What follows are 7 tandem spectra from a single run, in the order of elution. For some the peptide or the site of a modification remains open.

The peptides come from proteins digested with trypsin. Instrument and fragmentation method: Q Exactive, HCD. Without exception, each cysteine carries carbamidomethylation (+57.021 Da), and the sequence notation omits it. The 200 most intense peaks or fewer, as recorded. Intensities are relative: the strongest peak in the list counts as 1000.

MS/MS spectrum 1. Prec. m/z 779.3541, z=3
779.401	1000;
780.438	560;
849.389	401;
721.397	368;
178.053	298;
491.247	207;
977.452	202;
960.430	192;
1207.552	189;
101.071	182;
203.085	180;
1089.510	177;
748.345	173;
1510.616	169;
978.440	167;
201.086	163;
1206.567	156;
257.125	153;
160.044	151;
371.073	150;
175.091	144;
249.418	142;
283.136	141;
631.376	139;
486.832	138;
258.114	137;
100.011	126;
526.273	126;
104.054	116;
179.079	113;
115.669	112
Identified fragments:
y7: 849.389
y4: 491.247
y8: 977.452
y8-NH3: 960.430
imm Q: 101.071
b2: 203.085
y6: 748.345
y10: 1206.567
a2: 175.091
imm M: 104.054
Assignment: MAAEREGQQQTQQTEQSQEK picked at isotope +1
Assignment confidence: 40%
Other candidates: MAAEREGQQ[Deamidated]QTQQTEQSQEK (confidence 10%); MAAEREGQQQ[Deamidated]TQQTEQSQEK (confidence 10%); MAAEREGQ[Deamidated]QQTQQTEQSQEK (confidence 10%)
The extra dalton could be deamidation or an isotope peak.

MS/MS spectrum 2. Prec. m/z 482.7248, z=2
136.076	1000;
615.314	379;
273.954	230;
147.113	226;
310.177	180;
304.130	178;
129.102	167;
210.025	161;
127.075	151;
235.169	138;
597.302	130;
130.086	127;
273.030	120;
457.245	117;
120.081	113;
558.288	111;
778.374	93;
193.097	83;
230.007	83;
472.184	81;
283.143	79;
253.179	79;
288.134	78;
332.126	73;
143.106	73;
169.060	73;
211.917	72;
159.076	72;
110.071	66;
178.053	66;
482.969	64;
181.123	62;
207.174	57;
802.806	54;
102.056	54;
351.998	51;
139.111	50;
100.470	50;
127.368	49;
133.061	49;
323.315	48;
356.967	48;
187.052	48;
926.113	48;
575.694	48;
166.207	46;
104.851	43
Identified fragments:
imm Y: 136.076
y5: 615.314
y1: 147.113
y2: 310.177
y1-H2O: 129.102
y5-H2O: 597.302
y1-NH3: 130.086
y3: 457.245
imm F: 120.081
y4: 558.288
y6: 778.374
b3-H2O: 332.126
b2-H2O: 169.060
a2: 159.076
a1: 102.056
Assignment: EGYGTFYK
Assignment confidence: 99%
Other candidates: none in contention

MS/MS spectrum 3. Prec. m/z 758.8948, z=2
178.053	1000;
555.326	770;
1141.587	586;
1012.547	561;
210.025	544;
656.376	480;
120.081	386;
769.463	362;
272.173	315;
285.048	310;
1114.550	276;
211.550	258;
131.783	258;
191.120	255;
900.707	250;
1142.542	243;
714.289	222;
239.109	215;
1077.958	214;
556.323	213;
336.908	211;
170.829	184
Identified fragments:
y5: 555.326
y10: 1141.587
y9: 1012.547
y6: 656.376
imm F: 120.081
y7: 769.463
y2: 272.173
a2: 191.120
Assignment: FARENEITPSVPR picked at isotope +1
Assignment confidence: 90%
Other candidates: none in contention

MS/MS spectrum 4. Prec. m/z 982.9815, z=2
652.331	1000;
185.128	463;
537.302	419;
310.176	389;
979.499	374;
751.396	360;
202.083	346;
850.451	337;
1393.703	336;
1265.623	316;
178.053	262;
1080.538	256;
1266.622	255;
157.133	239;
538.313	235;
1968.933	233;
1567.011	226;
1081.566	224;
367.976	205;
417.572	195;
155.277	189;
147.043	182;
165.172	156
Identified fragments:
y5: 652.331
b2: 185.128
y4: 537.302
y2: 310.176
y8: 979.499
y6: 751.396
internal NS: 202.083
y7: 850.451
y13: 1393.703
y11: 1265.623
y9: 1080.538
y11 13C: 1266.622
a2: 157.133
Assignment: ALADNSGANATEVVN[Deamidated]NIYK
Assignment confidence: 95%
Other candidates: none in contention

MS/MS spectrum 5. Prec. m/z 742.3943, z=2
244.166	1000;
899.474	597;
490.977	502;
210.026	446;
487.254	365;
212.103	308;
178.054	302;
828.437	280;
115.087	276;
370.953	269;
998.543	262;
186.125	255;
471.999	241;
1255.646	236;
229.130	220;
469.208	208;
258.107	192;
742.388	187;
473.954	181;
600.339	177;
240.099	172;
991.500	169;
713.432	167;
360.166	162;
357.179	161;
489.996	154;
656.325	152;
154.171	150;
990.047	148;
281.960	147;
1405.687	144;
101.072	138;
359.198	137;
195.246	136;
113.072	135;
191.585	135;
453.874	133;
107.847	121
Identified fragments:
y2: 244.166
y9: 899.474
y5: 487.254
y8: 828.437
y10: 998.543
y12: 1255.646
y6: 600.339
y7: 713.432
internal EQV: 357.179
imm Q: 101.072
y3: 359.198
Assignment: AREQVADLIGADPK picked at isotope +1
Assignment confidence: 55%
Other candidates: AREQ[Deamidated]VADLIGADPK (confidence 35%)
The extra dalton could be deamidation or an isotope peak.

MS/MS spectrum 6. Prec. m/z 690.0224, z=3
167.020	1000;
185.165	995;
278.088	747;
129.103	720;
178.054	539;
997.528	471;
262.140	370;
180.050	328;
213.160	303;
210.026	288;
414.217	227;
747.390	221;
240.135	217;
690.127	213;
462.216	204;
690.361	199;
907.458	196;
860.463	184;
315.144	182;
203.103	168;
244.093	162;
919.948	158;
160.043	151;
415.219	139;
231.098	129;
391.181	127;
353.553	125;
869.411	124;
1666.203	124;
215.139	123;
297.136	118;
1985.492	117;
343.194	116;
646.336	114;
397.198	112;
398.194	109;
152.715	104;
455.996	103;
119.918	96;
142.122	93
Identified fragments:
a2: 185.165
y9: 997.528
y2: 262.140
b2: 213.160
y7: 747.390
y4: 462.216
y8: 860.463
y16-NH3++: 919.948
y3: 391.181
y15-NH3++: 869.411
y6: 646.336
Assignment: VLTEN[Deamidated]EIDRHLTAIAEKD
Assignment confidence: 85%
Other candidates: none in contention

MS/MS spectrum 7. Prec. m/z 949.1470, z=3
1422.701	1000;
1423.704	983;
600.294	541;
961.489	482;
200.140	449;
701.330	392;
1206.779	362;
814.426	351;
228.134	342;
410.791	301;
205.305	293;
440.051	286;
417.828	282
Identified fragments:
b12: 1422.701
b12 13C: 1423.704
y16++: 961.489
y2-H2O: 200.140
Assignment: IAEYDALFIRETTNVADHTYRFAK picked at isotope +1
Assignment confidence: 45%
Other candidates: none in contention